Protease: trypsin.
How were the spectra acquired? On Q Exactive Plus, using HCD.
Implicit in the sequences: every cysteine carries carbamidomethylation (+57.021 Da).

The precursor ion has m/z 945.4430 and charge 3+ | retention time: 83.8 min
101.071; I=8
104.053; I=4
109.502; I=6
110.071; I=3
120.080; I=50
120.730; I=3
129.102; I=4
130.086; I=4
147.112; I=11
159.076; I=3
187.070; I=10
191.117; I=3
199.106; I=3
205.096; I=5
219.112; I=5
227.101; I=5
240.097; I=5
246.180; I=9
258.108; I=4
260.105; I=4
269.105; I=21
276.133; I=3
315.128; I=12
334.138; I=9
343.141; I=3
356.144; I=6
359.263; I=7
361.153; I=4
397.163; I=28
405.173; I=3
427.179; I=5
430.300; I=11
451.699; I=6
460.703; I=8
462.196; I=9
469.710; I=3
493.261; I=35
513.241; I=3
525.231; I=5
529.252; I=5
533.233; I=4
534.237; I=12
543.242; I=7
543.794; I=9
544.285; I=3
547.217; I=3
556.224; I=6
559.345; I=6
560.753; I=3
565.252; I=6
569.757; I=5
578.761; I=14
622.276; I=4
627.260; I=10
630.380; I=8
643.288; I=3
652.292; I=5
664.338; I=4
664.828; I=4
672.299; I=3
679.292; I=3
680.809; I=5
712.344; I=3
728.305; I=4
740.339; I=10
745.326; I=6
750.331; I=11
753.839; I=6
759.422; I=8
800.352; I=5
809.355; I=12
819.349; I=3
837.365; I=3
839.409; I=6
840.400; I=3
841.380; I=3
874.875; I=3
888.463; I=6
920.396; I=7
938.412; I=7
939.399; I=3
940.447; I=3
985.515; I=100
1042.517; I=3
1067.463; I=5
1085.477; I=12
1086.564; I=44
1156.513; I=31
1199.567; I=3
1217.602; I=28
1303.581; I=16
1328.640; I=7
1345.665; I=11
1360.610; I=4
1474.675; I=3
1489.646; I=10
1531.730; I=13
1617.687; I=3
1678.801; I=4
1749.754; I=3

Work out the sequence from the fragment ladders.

At charge 3+, a precursor m/z of 945.4430 gives a neutral mass of 2833.307 Da.

Here is the y series, read from the C-terminus and starting from water plus a proton (19.018):
y1 147.112: +128.094 = K
y2 246.180: +99.068 = V
y3 359.263: +113.083 = L/I
y4 430.300: +71.037 = A
y5 559.345: +129.045 = E
y6 630.380: +71.035 = A
y7 759.422: +129.042 = E
y8 888.463: +129.041 = E
y9 985.515: +97.052 = P
y10 1086.564: +101.049 = T
y11 1217.602: +131.038 = M
y12 1345.665: +128.063 = Q
y ion 1531.730: +186.065 = a gap (could be W, or A + D, or E + G, in either order)
y ion 1678.801: +147.071 = F
From the last y ion to the intact peptide (MH+): 1155.51 = residues not identified by this step

b series, N-terminal residue first, counted from a proton (1.007):
b2 269.105: +268.098 = a gap (could be H + M, in either order)
b3 397.163: +128.058 = Q
b5 565.252: +168.089 = a gap (could be A + P, in either order)
b6 622.276: +57.024 = G
b7 679.292: +57.016 = G
b8 750.331: +71.039 = A
b9 837.365: +87.034 = S
b10 938.412: +101.047 = T
b11 1085.477: +147.065 = F
b12 1156.513: +71.036 = A
b13 1303.581: +147.068 = F
b14 1360.610: +57.029 = G
b15 1489.646: +129.036 = E
b16 1617.687: +128.041 = Q

Combined: [gap 268.098]Q[gap 168.089]GGASTFAFGEQMTPEEAEALVK. These steps give only the mass of each gap. L = Leu or Ile.

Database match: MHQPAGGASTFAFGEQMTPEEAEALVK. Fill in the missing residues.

268.098 Da is MH, whose residues add up to 268.099.
168.089 Da is PA, whose residues add up to 168.090.
The whole peptide comes to 2833.305 Da, against 2833.307 measured.

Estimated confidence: 0.99
Explained peaks: imm Q = 101.071, imm M = 104.053, imm H = 110.071, imm F = 120.080, y1-H2O+ = 129.102, y1-NH3+ = 130.086, y1+ = 147.112, internal AS = 159.076, internal GE = 187.070, internal FA-CO = 191.117, internal TP = 199.106, internal FG = 205.096, internal FA = 219.112, internal PE = 227.101, internal EQ-H2O = 240.097, y2+ = 246.180, internal EQ = 258.108, internal QM = 260.105, b2+ = 269.105, internal AFG = 276.133, internal GEQ = 315.128, internal FGE = 334.138, internal QMT-H2O = 343.141, internal PEE = 356.144, y3+ = 359.263, internal QMT = 361.153, b3+ = 397.163, internal AFGE = 405.173, internal PEEA = 427.179, y4+ = 430.300, b10-H2O++ = 460.703, internal FGEQ = 462.196, b10++ = 469.710, y9++ = 493.261, b11-H2O++ = 534.237, b11++ = 543.242, internal PEEAE = 556.224, y5+ = 559.345, b5+ = 565.252, b12-H2O++ = 569.757, b12++ = 578.761, b6+ = 622.276, internal PEEAEA = 627.260, y6+ = 630.380, b13-H2O++ = 643.288, b13++ = 652.292, y12-NH3++ = 664.828, b14-NH3++ = 672.299, b7+ = 679.292, b14++ = 680.809, b15++ = 745.326, b8+ = 750.331, y7+ = 759.422, b16-H2O++ = 800.352, b16++ = 809.355, b9-H2O+ = 819.349, b9+ = 837.365, b17++ = 874.875, y8+ = 888.463, b10-H2O+ = 920.396, b10+ = 938.412, y17-NH3++ = 940.447, y9+ = 985.515, b11-H2O+ = 1067.463, b11+ = 1085.477, y10+ = 1086.564, b12+ = 1156.513, y11+ = 1217.602, b13+ = 1303.581, y12-NH3+ = 1328.640, y12+ = 1345.665, b14+ = 1360.610, b15+ = 1489.646, y14+ = 1531.730, b16+ = 1617.687, y15+ = 1678.801